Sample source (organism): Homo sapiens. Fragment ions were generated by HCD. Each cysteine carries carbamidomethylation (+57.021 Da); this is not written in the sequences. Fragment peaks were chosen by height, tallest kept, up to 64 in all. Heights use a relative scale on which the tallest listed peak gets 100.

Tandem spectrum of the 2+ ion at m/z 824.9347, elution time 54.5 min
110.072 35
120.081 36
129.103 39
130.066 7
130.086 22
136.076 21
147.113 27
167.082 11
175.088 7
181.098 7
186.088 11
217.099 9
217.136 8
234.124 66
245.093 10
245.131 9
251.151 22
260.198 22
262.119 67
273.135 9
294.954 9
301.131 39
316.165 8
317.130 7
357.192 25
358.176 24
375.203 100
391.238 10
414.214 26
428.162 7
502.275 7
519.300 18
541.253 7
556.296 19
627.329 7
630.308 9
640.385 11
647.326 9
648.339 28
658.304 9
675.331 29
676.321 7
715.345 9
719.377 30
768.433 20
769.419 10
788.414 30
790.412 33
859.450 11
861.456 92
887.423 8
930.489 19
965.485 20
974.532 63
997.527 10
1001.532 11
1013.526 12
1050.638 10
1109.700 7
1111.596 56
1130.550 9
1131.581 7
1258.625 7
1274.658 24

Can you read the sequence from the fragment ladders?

The precursor's neutral mass is 1647.855 Da, given m/z 824.9347 and charge 2+.

y-ion ladder, read starting at the C-terminus, from H2O plus a proton (19.018):
y1 147.113: +128.095 = K
y2 260.198: +113.085 = L/I
y3 391.238: +131.040 = M
y4 519.300: +128.062 = Q
y5 648.339: +129.039 = E
y6 719.377: +71.038 = A
y7 790.412: +71.035 = A
y8 861.456: +71.044 = A
y9 974.532: +113.076 = L/I
y10 1111.596: +137.064 = H
y11 1274.658: +163.062 = Y
Difference between MH+ and the last y ion: 374.20 = a gap of unknown composition

The b series goes from the N-terminus, and its starting value is a proton (1.007):
b2 262.119: +261.112 = a mass that would fit F + N
b3 375.203: +113.084 = L/I
b5 675.331: +300.128 = a mass that would fit H + Y, or N + W
b6 788.414: +113.083 = L/I
b7 859.450: +71.036 = A
b8 930.489: +71.039 = A
b9 1001.532: +71.043 = A
b11 1258.625: +257.093 = a mass that would fit C(+57.02) + P, or E + Q
Gap from the last b ion to MH+ - H2O: 372.23 = a gap of unknown composition

Combined: <gap 261.112>LYHLAAAEQMLK. These steps give only the mass of each gap. Mass does not tell L from I, so L stands for either.

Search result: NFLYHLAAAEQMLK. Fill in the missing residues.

261.112: NF, 261.111 by calculation
The whole peptide comes to 1647.844 Da, against 1647.855 measured.

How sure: 0.99
Assignments: 110.072 is immonium H, 120.081 is immonium F, 129.103 is y1-18, 130.086 is y1-17, 136.076 is immonium Y, 147.113 is y1, 217.136 is internal-ML-28, 234.124 is a2, 245.093 is b2-17, 245.131 is internal-ML, 251.151 is internal-HL, 260.198 is y2, 262.119 is b2, 273.135 is internal-YH-28, 301.131 is internal-YH, 357.192 is b3-18, 358.176 is b3-17, 375.203 is b3, 391.238 is y3, 414.214 is internal-LYH, 502.275 is y4-17, 519.300 is y4, 556.296 is y10^2, 648.339 is y5, 658.304 is b5-17, 675.331 is b5, 719.377 is y6, 788.414 is b6, 790.412 is y7, 859.450 is b7, 861.456 is y8, 930.489 is b8, 974.532 is y9, 1001.532 is b9, 1111.596 is y10, 1258.625 is b11, 1274.658 is y11